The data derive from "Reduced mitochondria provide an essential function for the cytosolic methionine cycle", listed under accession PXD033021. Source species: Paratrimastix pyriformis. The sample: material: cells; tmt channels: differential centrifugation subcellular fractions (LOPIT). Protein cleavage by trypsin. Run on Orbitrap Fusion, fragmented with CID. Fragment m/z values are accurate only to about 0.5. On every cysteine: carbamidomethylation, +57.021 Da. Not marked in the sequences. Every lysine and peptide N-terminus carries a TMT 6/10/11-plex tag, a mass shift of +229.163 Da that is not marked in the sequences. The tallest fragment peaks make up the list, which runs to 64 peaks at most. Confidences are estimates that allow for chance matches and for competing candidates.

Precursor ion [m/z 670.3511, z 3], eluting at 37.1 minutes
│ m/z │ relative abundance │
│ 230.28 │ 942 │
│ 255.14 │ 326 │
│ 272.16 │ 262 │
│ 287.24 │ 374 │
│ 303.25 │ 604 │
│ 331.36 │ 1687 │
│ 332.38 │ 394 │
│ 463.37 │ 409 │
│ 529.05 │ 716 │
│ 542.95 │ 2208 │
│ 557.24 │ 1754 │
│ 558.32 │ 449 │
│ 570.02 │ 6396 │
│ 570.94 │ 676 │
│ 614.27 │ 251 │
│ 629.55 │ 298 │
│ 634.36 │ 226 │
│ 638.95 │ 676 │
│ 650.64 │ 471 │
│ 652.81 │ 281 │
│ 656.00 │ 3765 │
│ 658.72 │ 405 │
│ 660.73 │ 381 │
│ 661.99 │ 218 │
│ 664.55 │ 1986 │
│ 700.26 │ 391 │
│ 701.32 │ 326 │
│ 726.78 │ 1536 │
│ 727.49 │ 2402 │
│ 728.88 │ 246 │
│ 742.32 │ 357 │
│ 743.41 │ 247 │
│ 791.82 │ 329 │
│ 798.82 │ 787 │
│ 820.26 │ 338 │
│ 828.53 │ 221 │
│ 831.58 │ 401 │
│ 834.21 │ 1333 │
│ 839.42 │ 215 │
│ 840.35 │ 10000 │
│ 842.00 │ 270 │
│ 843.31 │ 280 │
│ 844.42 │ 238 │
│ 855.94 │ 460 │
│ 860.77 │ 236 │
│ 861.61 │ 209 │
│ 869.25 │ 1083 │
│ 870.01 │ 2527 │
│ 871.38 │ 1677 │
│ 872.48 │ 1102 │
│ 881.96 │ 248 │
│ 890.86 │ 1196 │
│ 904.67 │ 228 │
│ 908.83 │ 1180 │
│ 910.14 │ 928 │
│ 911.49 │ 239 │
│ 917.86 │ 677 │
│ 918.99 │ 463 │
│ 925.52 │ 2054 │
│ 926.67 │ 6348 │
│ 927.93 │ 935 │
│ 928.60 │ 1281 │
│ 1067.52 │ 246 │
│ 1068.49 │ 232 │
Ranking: {"TPEGQEGRPQASQAAPR": "99%"}
Formula: C80[13C]4H138N27[15N]O29
Theoretical neutral mass: 2008.0289 Da
Mass error: +1.3 ppm
Matched intensity: 55%
Bonds covered: 12 of 16
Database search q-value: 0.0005
Precursor neutral mass: 2008.031 Da
Order not shown by the fragments: P2-E3, S12-A14, P16-R17
Fragment annotation: 840.35: y16 2+, 570.02: y11 2+, 542.95: b8 2+, 925.52: y9, 664.55: precursor-H2O 3+, 557.24: b3, 331.36: b1, 871.38: b6, 726.78: y14 2+, 834.21: b14 2+, 928.60: b7, 872.48: b6 iso1, 869.25: b15 2+, 303.25: a1, 558.32: b3 iso1, 463.37: y9 2+, 700.26: y7, 742.32: b5, 255.14: y2-NH3, 629.55: y6, 272.16: y2, 614.27: b4, 911.49: b7-NH3, 634.36: y12 2+, 828.53: y8